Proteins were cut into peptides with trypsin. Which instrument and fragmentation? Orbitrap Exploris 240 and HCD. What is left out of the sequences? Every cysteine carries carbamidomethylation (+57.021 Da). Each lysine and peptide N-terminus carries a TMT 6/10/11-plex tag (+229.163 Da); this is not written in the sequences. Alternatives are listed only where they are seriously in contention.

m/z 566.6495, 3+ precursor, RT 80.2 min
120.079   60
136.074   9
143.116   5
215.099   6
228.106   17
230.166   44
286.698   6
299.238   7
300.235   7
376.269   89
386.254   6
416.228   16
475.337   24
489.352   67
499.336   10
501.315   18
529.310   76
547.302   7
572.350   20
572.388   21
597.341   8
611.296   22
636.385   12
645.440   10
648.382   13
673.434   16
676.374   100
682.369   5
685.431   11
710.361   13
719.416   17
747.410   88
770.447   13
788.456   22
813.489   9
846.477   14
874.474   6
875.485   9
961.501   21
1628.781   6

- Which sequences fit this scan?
  - EGIFAVDTM[Oxidation]LK, 99%

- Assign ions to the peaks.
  {"y1": 376.269, "y2": 489.352, "y3": 636.385, "b2": 416.228, "b3": 529.310, "b4": 676.374, "b5": 747.410, "b6": 846.477, "b7": 961.501, "y3-CH4SO": 572.388, "y4-CH4SO": 673.434, "y4-H2O": 719.416, "y5-CH4SO": 788.456, "a3": 501.315, "a4": 648.382, "int(VD)": 215.099, "imm. F": 120.079, "intact tag": 230.166}

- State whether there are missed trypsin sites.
  No, none.

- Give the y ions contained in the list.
  y1, y2 and y3.

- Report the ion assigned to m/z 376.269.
  Ion y1 is the peak at m/z 376.269: the last residue (K), charge 1+.